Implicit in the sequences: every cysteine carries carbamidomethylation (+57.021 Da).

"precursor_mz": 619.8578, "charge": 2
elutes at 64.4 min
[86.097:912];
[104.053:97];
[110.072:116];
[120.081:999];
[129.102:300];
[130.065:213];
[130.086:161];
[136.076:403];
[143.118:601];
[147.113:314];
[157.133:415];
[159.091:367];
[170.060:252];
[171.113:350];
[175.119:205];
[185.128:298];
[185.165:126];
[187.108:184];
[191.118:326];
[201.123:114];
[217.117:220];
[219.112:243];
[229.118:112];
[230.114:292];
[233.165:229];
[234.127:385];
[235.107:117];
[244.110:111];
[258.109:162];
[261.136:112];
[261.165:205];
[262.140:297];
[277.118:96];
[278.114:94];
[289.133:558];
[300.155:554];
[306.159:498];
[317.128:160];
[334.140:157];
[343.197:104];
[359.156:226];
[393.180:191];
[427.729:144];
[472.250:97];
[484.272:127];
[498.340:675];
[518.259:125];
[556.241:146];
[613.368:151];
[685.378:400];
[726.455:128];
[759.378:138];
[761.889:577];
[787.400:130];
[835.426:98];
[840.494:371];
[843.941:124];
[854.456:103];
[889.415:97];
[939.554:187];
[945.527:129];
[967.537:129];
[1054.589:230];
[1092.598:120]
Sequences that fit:
* ALDVNLDPLLR [secure, 99%]
PTMs: none
Mass error: -1.6 ppm
Share of listed intensity explained: 25%
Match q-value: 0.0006
From protein: Golgi apparatus protein 1 (PSYICH_LOCUS7354, A0A9P0GA63)
Observed mass: 1237.701 Da
Annotation:
m/z 175.119: y1+
m/z 498.340: y4+
m/z 613.368: y5+
m/z 726.455: y6+
m/z 840.494: y7+
m/z 939.554: y8+
m/z 1054.589: y9+
m/z 185.128: b2+
m/z 300.155: b3+
m/z 157.133: a2+
m/z 86.097: Imm-L/I

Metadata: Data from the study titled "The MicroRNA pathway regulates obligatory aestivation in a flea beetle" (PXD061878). The sample was taken from Psylliodes chrysocephalus. Enzymatic digestion was performed using trypsin. MS/MS on Q Exactive, fragmentation by HCD.